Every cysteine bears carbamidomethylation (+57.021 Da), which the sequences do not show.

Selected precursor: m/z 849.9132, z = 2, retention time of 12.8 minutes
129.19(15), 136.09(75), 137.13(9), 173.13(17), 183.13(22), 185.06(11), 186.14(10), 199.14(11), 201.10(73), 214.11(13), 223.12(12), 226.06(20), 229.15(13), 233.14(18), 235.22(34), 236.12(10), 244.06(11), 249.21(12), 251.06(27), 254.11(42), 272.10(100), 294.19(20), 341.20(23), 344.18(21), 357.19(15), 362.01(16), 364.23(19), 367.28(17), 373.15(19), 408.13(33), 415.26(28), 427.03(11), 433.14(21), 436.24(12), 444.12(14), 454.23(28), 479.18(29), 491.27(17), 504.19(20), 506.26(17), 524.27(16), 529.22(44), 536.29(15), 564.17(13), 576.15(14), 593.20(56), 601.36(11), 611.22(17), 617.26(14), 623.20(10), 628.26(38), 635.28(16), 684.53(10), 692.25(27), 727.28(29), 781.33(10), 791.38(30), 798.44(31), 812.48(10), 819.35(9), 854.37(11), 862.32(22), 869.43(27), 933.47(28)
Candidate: EAALSYMAAVVNANM[+15.9949]K
Reliability: 99%
Modifications: oxidation on M15; Formula: C72H119N19O24S2; Intensity explained: 47%; Backbone bonds with an ion: 11 of 15; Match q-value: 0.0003; Observed mass: 1697.812 Da; Order taken from the database: E1-A2, L4-Y6, M15-K16
Explained peaks:
Y immonium: 136.09
a2: 173.13
b2-H2O: 183.13
b2: 201.10
a3: 244.06
b3-H2O: 254.11
b3: 272.10
y2: 294.19
a4: 357.19
y3: 408.13
a5: 444.12
b5-H2O: 454.23
y4: 479.18
y5: 593.20
b6-H2O: 617.26
b6: 635.28
y6: 692.25
y7: 791.38
b8-H2O: 819.35
y8: 862.32
y9: 933.47

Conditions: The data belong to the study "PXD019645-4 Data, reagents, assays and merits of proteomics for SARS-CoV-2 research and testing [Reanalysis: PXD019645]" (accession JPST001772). Enzymatic digestion was performed using trypsin. Instrument | Orbitrap Fusion Lumos. MS2 resolution: low (0.5 m/z tolerance).